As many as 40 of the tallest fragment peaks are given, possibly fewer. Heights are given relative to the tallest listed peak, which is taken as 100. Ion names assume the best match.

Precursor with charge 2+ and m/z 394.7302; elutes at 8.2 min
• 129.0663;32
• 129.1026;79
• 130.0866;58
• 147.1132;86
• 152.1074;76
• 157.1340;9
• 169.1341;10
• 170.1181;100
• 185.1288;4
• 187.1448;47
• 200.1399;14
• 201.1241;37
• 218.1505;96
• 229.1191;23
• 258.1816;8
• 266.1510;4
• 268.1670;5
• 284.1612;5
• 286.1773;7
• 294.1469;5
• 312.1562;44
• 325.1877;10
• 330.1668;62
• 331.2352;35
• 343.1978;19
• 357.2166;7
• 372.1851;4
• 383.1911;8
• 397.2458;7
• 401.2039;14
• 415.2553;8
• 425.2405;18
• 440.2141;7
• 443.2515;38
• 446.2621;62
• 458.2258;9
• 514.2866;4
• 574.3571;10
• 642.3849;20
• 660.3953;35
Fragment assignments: y2 (218.15) | y1 (147.11) | y1-H2O (129.10) | K(hib)D internal (330.17) | y4 (446.26) | y1-NH3 (130.09) | K(hib)DI internal (443.25) | y2-NH3 (201.12) | y5 (660.40) | y3 (331.24) | b2 (129.07) | DI internal (229.12) | y5-H2O (642.38) | b3 (343.20) | y2-H2O (200.14) | AK(hib)D internal (401.20) | b3-H2O (325.19) | IA-CO internal (157.13) | b4 (458.23) | AK(hib)-CO internal (258.18) | b4-H2O (440.21) | y6-H2O²⁺ (357.22) | AK(hib) internal (286.18) | IA internal (185.13) | AK(hib)DI internal (514.29)
Assignment: GAK(hib)DIAK
Reliability: 0.90
Intensity explained: 69%

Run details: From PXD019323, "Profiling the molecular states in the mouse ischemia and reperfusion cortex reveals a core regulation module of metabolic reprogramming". Origin (species): Mus musculus. Enzymatic digestion was performed using trypsin. Acquisition: HCD on Q Exactive Plus.